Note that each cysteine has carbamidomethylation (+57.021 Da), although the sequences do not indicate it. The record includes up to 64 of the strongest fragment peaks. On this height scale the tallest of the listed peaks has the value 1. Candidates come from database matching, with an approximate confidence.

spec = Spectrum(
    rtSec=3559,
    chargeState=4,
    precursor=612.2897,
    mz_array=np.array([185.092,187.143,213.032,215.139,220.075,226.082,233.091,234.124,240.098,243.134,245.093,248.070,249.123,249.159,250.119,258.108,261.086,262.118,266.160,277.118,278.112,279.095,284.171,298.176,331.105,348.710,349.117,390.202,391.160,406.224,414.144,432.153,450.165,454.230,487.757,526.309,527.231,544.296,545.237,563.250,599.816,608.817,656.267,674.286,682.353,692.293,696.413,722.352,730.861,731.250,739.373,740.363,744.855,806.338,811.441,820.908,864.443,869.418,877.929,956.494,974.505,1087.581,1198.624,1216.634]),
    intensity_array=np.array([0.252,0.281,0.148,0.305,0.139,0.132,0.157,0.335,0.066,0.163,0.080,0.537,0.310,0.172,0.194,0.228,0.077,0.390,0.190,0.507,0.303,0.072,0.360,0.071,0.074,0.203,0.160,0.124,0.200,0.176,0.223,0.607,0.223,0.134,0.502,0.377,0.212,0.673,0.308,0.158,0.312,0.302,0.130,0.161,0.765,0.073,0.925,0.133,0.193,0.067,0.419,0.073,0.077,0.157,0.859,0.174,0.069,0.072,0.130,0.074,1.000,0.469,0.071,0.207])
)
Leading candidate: SCTTLENYNFELYDGLK(+114.04)HK, probability 99%
Modifications: a diglycine remnant of ubiquitin on K17
Elemental formula: C107H160N28O36S
Mass error: +1.1 ppm
Cleavages seen: 15 of 18
Observed mass: 2445.130 Da
Residues whose order the peaks leave open: S1-C2, G15-L16, H18-K19
Explained peaks:
187.14  internal TL-CO
215.14  internal TL
220.08  a2
234.12  internal NF-CO
243.13  internal LE
248.07  b2
249.12  internal FE-CO
250.12  internal NY-CO
262.12  internal NF
266.16  y2-H2O
277.12  internal FE
278.11  internal NY
279.10  internal YD
284.17  y2
331.11  b3-H2O
348.71  y5²⁺
349.12  b3
390.20  internal FEL
391.16  internal NFE
406.22  y6²⁺
432.15  b4-H2O
450.17  b4
487.76  y7²⁺
526.31  y3
544.30  y8²⁺
545.24  b5-H2O
563.25  b5
599.82  y9-H2O²⁺
608.82  y9²⁺
674.29  b6-H2O
682.35  y10²⁺
692.29  b6
696.41  y5
730.86  y11-NH3²⁺
739.37  y11²⁺
806.34  b7
811.44  y6
820.91  y12²⁺
869.42  y13-NH3²⁺
877.93  y13²⁺
956.49  y7-H2O
974.51  y7
1087.58  y8
1198.62  y9-H2O
1216.63  y9

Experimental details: Sample organism: Mus musculus. The digest was prepared with trypsin. Instrument: Q Exactive (fragmentation by HCD).